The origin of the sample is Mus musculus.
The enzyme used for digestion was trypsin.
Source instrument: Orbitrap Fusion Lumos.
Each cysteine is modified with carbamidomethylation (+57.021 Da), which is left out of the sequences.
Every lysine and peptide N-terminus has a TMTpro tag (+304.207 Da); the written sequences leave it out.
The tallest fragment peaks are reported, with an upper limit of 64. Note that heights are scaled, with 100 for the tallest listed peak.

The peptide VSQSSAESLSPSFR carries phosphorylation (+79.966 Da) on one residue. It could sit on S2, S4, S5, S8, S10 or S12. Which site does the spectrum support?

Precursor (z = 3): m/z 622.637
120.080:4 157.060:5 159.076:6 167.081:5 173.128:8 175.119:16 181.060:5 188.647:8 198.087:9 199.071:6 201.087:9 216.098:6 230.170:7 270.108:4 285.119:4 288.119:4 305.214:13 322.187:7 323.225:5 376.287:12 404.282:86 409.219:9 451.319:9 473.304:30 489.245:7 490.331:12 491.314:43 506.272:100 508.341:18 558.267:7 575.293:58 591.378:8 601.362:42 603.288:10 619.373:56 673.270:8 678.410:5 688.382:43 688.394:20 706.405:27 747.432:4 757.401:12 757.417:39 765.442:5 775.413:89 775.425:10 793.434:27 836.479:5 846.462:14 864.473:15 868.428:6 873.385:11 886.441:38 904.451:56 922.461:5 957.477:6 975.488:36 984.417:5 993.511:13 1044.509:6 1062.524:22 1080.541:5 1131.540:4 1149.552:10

Answer: S10 (VSQSSAESLS[Phospho]PSFR). Supporting ion data: y5+ at 673.270 and b8+ at 1080.541. Fit: S10, not S8. The site that agrees with y3+ at 409.219 and y4+ at 506.272 is S10 and not S12. The ions y5+ at 673.270, b6+ at 864.473 and y7+ at 873.385 fit S10 and not S5.

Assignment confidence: 99%
Peak labels:
m/z 120.080: imm F
m/z 159.076: SA internal
m/z 175.119: y1+
m/z 198.087: SQ-H2O internal
m/z 201.087: AE internal
m/z 216.098: SQ internal
m/z 270.108: SAE-H2O internal
m/z 288.119: SAE internal
m/z 305.214: whole tag
m/z 322.187: y2+
m/z 376.287: a1+
m/z 404.282: b1+
m/z 409.219: y3+
m/z 473.304: b2-H2O+
m/z 489.245: y4-NH3+
m/z 491.314: b2+
m/z 506.272: y4+
m/z 575.293: y5-H3PO4+
m/z 591.378: a3+
m/z 601.362: b3-H2O+
m/z 619.373: b3+
m/z 673.270: y5+
m/z 678.410: a4+
m/z 688.382: y6-H3PO4+
m/z 688.394: b4-H2O+
m/z 706.405: b4+
m/z 765.442: a5+
m/z 775.413: y7-H3PO4+
m/z 775.425: b5-H2O+
m/z 793.434: b5+
m/z 836.479: a6+
m/z 846.462: b6-H2O+
m/z 864.473: b6+
m/z 873.385: y7+
m/z 904.451: y8-H3PO4+
m/z 984.417: y8-H2O+
m/z 993.511: b7+
m/z 1080.541: b8+
m/z 1149.552: y11-H3PO4+